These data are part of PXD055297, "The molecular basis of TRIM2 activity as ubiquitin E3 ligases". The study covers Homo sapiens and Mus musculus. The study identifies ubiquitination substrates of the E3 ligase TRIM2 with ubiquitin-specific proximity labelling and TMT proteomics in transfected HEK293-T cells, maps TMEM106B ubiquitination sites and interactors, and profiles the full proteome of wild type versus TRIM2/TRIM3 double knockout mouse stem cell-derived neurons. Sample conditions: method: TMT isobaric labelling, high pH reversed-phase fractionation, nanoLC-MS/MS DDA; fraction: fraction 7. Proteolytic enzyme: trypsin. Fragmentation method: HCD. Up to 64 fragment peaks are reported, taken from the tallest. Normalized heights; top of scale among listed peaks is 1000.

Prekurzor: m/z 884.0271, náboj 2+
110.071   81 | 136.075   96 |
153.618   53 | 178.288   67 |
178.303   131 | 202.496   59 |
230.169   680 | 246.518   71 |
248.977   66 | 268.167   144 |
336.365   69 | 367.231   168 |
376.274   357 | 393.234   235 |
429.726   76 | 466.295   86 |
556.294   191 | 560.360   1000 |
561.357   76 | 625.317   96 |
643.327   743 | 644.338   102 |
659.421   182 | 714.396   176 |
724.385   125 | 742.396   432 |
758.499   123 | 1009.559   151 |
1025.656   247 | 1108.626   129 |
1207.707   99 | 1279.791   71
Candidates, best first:
1. [TMT6plex]-YYSVPVAVVPSK[TMT6plex] (0.99)
Chemical formula: C79[13C]8H137N15[15N]2O21
Precursor error: +0.7 ppm
Backbone bonds with an ion: 8 of 11
Precursor neutral mass: 1766.040 Da
Identified fragments: 136.08 -> immonium Y; 230.17 -> cleaved tag; 268.17 -> int PVA; 367.23 -> int VPVA; 376.27 -> y_1; 393.23 -> b_1; 556.29 -> b_2; 560.36 -> y_3; 625.32 -> b_3-H2O; 643.33 -> b_3; 659.42 -> y_4; 724.39 -> b_4-H2O; 742.40 -> b_4; 758.50 -> y_5; 1009.56 -> b_7; 1025.66 -> y_8; 1108.63 -> b_8; 1207.71 -> b_9